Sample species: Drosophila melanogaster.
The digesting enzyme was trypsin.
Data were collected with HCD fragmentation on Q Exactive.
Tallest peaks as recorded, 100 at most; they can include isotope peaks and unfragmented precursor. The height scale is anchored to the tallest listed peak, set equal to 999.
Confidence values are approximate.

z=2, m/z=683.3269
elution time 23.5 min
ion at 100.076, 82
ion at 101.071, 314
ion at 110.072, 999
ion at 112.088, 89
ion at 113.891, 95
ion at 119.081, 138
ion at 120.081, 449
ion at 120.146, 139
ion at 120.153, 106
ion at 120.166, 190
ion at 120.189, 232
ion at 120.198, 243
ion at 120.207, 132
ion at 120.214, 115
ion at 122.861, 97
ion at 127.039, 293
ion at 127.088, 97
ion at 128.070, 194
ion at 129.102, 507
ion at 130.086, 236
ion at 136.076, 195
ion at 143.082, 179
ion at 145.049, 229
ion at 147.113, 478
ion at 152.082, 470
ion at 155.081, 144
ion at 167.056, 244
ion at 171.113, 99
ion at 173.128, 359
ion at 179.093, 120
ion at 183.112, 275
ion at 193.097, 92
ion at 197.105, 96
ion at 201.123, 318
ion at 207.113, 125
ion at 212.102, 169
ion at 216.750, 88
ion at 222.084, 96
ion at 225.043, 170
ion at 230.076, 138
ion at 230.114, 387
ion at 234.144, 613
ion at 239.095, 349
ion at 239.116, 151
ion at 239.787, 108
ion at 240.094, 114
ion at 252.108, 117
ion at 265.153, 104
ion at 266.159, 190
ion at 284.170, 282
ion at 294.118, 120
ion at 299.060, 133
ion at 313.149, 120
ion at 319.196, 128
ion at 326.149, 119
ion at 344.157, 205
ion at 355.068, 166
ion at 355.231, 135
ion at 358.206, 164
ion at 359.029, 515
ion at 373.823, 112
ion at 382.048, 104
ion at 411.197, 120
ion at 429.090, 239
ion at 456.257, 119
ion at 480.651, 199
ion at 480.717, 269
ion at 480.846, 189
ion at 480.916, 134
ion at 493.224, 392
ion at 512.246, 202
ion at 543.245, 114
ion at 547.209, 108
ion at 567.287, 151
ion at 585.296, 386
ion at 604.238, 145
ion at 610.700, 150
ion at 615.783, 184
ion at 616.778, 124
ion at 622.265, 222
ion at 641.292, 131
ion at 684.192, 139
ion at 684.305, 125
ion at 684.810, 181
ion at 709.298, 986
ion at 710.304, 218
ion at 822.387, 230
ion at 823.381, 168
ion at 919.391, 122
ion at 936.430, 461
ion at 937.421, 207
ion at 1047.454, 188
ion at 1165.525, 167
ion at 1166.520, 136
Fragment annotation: [(147.113, "y1 +K"), (234.144, "y2 +S"), (493.224, "y5 +SGD"), (622.265, "y6 +E"), (709.298, "y7 +S"), (822.387, "y8 +I"), (936.430, "y9 +N"), (1165.525, "y11 +TQ"), (201.123, "b2 +VT"), (129.102, "y1-H2O"), (130.086, "y1-NH3"), (919.391, "y9-NH3"), (1047.454, "y10-NH3"), (183.112, "b2-H2O"), (173.128, "a2"), (344.157, "TQN internal"), (101.071, "imm. Q"), (710.304, "y7 M+1"), (1166.520, "y11 M+1")]
Sequences that fit:
1. VTTQNISESGDSK [confident]
Modifications: none | Explained intensity: 32% | Backbone bonds with an ion: 8 of 12 | Species: Drosophila melanogaster | Precursor neutral mass: 1364.639 Da | Residues whose order the peaks leave open: V1-T2, T3-Q4, S9-D11